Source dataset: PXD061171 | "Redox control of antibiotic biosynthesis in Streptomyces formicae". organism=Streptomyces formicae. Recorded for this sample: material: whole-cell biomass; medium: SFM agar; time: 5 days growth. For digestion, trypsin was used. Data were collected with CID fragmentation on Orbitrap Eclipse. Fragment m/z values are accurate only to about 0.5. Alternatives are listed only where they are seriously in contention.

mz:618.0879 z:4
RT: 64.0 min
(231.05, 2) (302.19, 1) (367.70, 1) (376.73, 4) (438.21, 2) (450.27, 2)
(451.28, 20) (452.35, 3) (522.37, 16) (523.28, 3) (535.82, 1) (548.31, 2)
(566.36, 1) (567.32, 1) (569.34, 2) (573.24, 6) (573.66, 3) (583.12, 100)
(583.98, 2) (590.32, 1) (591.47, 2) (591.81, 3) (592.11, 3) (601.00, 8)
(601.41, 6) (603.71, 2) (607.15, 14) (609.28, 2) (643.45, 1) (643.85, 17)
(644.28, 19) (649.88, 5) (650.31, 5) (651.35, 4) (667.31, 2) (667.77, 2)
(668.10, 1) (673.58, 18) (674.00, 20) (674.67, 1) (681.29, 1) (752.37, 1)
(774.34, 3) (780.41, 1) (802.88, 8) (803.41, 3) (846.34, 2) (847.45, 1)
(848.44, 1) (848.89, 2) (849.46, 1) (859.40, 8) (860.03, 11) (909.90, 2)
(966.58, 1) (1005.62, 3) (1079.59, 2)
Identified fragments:
| m/z | ion |
|---|---|
| 451.28 | y1 |
| 522.37 | y2 |
| 859.40 | b13 2+ |
| 802.88 | b12 2+ |
| 601.41 | y14 3+ |
| 650.31 | b3-H2O |
| 376.73 | y4 2+ |
| 523.28 | y2 isotope |
| 452.35 | y1 isotope |
| 774.34 | b11 2+ |
| 909.90 | b14 2+ |
Top candidate: [+304.2071]-VTYC[+57.0215]HPEVASVGITEAK[+304.2071] (99%)
Molecular formula: C97[13C]14H179N23[15N]4O33S; Mass error: -0.2 ppm; Intensity explained: 21%; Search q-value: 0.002